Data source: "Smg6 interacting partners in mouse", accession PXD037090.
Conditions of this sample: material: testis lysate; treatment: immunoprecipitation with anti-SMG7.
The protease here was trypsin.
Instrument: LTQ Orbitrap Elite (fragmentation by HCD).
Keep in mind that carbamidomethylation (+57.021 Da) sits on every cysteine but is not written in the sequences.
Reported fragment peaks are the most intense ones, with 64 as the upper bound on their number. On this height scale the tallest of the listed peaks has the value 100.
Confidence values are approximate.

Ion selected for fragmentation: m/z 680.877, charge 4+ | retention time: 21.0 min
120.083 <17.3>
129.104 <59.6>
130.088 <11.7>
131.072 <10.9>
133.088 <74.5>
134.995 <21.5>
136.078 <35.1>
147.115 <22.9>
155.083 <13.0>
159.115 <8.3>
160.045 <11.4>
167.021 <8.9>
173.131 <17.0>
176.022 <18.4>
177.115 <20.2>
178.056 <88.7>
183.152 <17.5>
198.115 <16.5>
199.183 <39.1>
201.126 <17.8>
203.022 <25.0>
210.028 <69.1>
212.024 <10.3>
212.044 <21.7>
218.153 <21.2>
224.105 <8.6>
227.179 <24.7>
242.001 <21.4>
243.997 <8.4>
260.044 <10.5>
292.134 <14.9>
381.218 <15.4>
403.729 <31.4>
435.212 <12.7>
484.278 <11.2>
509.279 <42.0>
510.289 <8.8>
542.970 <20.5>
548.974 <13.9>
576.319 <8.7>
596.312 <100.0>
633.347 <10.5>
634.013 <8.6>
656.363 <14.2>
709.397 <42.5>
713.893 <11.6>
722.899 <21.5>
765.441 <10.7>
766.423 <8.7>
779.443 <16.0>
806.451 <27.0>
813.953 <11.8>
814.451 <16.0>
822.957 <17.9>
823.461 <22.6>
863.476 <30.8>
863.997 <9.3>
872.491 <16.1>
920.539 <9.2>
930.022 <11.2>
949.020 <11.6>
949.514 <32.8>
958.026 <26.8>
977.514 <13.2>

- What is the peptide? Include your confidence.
  #1 ILLNRYFKGDHSISVNGPLSGAYAK - 0.90

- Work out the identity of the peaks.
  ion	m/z
y1	147.115
y2	218.153
y3	381.218
y5	509.279
y6	596.312
y7	709.397
y8	806.451
y8^2+	403.729
y9	863.476
y10	977.514
b2	227.179
b7	920.539
b12^2+	722.899
b13^2+	779.443
b14^2+	822.957
b14^3+	548.974
b15^2+	872.491
b17^2+	958.026
y1-H2O	129.104
y1-NH3	130.088
y2-NH3	201.126
b12-H2O^2+	713.893
b14-H2O^2+	813.953
b14-NH3^2+	814.451
b17-H2O^2+	949.020
b17-NH3^2+	949.514
a2	199.183
int(GP)	155.083
int(GAY)	292.134
imm(F)	120.083
imm(Y)	136.078
b14^2+ M+1	823.461

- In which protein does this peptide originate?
  Inositol 1,4,5-trisphosphate-gated calcium channel ITPR2 (Itpr2, Q9Z329), residues 1698 to 1722.

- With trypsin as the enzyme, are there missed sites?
  Count: 2. Location: after R5 and K8.

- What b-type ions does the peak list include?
  b2, b7, b12, b13, b14, b15 and b17.

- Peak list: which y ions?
  y1, y2, y3, y5, y6, y7, y8, y9 and y10.